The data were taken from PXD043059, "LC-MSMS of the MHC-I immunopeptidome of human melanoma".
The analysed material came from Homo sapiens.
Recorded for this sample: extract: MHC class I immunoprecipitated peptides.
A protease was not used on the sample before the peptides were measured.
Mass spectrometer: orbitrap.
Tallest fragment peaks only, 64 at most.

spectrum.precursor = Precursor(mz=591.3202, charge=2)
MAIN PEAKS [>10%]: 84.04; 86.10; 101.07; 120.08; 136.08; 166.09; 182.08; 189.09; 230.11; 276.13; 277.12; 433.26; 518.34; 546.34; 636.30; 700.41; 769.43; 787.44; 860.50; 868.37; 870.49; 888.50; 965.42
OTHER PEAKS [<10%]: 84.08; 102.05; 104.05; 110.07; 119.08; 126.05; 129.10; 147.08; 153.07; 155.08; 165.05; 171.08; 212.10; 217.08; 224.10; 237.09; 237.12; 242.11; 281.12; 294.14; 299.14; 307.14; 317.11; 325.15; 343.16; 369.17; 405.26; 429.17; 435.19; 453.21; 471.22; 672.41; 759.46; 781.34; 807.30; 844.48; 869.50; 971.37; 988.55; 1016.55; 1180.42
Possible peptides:
#1 RYLLPGSTQF	99%
Modified residues: none | Chemical formula: C55H84N14O15 | Monoisotopic mass: 1180.6241 Da | Precursor mass error: +1.5 ppm | Cleavages seen: 6 of 9 | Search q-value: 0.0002 | From protein: Tubulin polyglutamylase TTLL7 (TTLL7, Q6ZT98) | Position in protein: 848-857 | Species: Homo sapiens | Precursor neutral mass: 1180.626 Da
Annotation:
| m/z | ion |
|---|---|
| 84.04 | imm Q-17 |
| 86.10 | imm L/I |
| 101.07 | imm Q |
| 120.08 | imm F |
| 136.08 | imm Y |
| 155.08 | int. PG |
| 166.09 | y1 |
| 171.08 | int. ST-18 |
| 189.09 | int. ST |
| 212.10 | int. TQ-18 |
| 224.10 | int. PGS-18 |
| 230.11 | int. TQ |
| 242.11 | int. PGS |
| 276.13 | y2-18 |
| 277.12 | y2-17 |
| 294.14 | y2 |
| 343.16 | int. PGST |
| 405.26 | a3 |
| 433.26 | b3 |
| 471.22 | int. PGSTQ |
| 518.34 | a4 |
| 546.34 | b4 |
| 636.30 | y6 |
| 700.41 | b6 |
| 759.46 | a7 |
| 769.43 | b7-18 |
| 787.44 | b7 |
| 860.50 | a8 |
| 870.49 | b8-18 |
| 888.50 | b8 |
| 1016.55 | b9 |